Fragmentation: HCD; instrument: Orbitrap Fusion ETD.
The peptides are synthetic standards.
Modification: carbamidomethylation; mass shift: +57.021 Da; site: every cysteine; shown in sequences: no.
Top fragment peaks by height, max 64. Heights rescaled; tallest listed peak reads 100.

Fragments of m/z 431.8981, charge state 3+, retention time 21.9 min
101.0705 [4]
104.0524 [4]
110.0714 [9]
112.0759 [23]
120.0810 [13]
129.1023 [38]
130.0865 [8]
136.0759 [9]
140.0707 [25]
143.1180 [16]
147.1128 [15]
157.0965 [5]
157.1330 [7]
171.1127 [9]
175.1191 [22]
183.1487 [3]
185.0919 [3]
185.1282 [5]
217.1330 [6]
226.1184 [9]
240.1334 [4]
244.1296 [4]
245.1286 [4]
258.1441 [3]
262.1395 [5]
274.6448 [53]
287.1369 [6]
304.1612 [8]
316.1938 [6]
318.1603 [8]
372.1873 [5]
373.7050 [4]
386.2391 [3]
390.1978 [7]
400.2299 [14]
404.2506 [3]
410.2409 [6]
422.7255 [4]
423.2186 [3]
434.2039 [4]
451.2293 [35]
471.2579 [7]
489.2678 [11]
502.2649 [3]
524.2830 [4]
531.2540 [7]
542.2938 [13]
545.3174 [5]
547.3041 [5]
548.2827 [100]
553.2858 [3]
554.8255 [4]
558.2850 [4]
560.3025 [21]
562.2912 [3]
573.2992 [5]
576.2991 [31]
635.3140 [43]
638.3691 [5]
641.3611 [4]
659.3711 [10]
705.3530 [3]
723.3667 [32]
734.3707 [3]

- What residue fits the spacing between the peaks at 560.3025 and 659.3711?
  With a residue mass of 99.0684, valine (V) matches the gap of 99.0686.

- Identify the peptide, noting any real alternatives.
  AVKSSSVSPFER (99%)

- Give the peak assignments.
  120.0810 [Imm-F]; 143.1180 [a2]; 157.0965 [int SP-CO]; 171.1127 [b2]; 175.1191 [y1]; 185.0919 [int SP]; 217.1330 [int PF-CO]; 226.1184 [y3 2+]; 245.1286 [int PF]; 274.6448 [y4 2+]; 287.1369 [y2-NH3]; 304.1612 [y2]; 318.1603 [y5 2+]; 373.7050 [b8 2+]; 386.2391 [b4]; 390.1978 [int KSSS]; 434.2039 [y3-NH3]; 451.2293 [y3]; 531.2540 [y4-NH3]; 542.2938 [b6-H2O]; 548.2827 [y4]; 553.2858 [y10-H2O 2+]; 560.3025 [b6]; 562.2912 [y10 2+]; 635.3140 [y5]; 641.3611 [b7-H2O]; 659.3711 [b7]

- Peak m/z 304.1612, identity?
  That peak, m/z 304.1612, is y2: the last 2 residues (ER), charge 1+.

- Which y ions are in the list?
  y1, y2, y3, y4, y5 and y10.

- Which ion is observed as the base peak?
  m/z 548.2827 = y4; the last 4 residues (PFER), charge 1+.

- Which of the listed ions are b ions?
  b2, b4, b6, b7 and b8.